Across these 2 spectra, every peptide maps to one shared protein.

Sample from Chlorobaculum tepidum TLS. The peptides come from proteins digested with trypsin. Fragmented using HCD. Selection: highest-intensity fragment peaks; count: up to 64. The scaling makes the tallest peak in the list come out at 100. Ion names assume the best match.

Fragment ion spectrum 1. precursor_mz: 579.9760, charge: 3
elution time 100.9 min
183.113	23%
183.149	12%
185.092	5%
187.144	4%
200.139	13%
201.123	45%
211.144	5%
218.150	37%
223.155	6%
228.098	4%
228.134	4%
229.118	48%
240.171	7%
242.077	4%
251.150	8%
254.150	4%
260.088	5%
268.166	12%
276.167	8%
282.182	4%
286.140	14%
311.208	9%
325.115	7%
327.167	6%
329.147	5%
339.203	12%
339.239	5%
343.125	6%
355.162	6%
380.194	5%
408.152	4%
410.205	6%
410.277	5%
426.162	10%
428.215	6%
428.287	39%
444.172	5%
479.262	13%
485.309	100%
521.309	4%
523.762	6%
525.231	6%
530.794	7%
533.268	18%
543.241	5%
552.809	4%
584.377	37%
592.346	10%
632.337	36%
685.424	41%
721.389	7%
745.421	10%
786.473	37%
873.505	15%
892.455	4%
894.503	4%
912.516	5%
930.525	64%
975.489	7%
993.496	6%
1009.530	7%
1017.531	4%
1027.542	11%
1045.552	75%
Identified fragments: 276.167 (y2 +TR); 533.268 (y4 +QE); 632.337 (y5 +V); 745.421 (y6 +I); 1017.531 (y10); 251.150 (b2 +HI); 380.194 (b3 +E); 479.262 (b4 +V); 592.346 (b5 +I); 721.389 (b6 +E); 892.455 (b9 +GGG); 993.496 (b10 +T); 975.489 (b10-H2O); 223.155 (a2)
Best candidate: HIEVIEGGGTIVQETR
Confidence: 99%

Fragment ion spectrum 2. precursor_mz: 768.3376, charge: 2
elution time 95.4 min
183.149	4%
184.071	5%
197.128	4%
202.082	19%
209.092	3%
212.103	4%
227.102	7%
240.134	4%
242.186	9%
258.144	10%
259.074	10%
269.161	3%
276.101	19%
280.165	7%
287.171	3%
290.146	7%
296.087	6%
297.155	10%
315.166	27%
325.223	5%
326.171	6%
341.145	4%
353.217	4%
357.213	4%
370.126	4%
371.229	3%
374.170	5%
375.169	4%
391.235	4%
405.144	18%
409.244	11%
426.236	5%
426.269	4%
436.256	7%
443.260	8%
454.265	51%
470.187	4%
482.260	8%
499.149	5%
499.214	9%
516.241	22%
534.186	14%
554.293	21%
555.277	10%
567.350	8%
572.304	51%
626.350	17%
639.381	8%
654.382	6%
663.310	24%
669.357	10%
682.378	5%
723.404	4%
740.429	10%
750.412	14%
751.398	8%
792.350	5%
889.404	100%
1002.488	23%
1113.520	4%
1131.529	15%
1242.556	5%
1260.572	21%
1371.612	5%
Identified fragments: 290.146 (y2 +DR); 516.241 (y4 +PE); 663.310 (y5 +F); 792.350 (y6 +E); 889.404 (y7 +P); 1002.488 (y8 +L); 1131.529 (y9 +E); 1260.572 (y10 +E); 276.101 (b2 +M(+15.99)Q); 405.144 (b3 +E); 534.186 (b4 +E); 499.214 (y4-NH3); 1113.520 (y9-H2O); 1242.556 (y10-H2O); 1371.612 (y11-NH3); 212.103 (b2-CH4SO); 259.074 (b2-NH3); 341.145 (b3-CH4SO); 470.187 (b4-CH4SO); 209.092 (PE-H2O internal); 227.102 (PE internal); 374.170 (PEF internal)
Best candidate: M(+15.99)QEELPEFPEDR
Confidence: 99%

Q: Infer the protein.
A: Aspartyl/glutamyl-tRNA(Asn/Gln) amidotransferase subunit B (gatB, Q8KAE8).

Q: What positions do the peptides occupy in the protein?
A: HIEVIEGGGTIVQETR (232-247), MQEELPEFPEDR (289-300).

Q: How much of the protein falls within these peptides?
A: The protein has 475 residues and they cover 28 of them (6%).